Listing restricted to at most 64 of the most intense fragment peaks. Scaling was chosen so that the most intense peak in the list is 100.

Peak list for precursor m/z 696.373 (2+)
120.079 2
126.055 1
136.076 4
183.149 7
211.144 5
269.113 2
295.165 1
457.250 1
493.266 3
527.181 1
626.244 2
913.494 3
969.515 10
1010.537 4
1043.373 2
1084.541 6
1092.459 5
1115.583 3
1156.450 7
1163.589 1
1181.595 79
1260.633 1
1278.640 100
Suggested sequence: IPPDGNFRLLSY
Posterior probability: 0.60
Alternative assignments: IPPDGNFRLISY, 0.40
Mass alone cannot separate the I and L versions.
Labelled peaks under the best match:
120.079 2 Imm-F
126.055 1 unknown
136.076 4 Imm-Y
183.149 7 a2
211.144 5 b2
269.113 2 y2
295.165 1 unknown
457.250 1 unknown
493.266 3 unknown
527.181 1 unknown
626.244 2 unknown
913.494 3 unknown
969.515 10 y8
1010.537 4 b9
1043.373 2 unknown
1084.541 6 y9
1092.459 5 unknown
1115.583 3 unknown
1156.450 7 unknown
1163.589 1 y10-H2O
1181.595 79 y10
1260.633 1 y11-H2O
1278.640 100 y11

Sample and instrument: Taxon: Homo sapiens. The sample: strain: C1R.B*35:01; material: B-lymphoblastoid cells; genotype: transfected with HLA-B*35:01; treatment: uninfected; extract: HLA class I peptides immunopurified with W6/32 antibody; fraction: pool 6. These are peptides measured without any protease digest. The spectra were recorded on Q Exactive.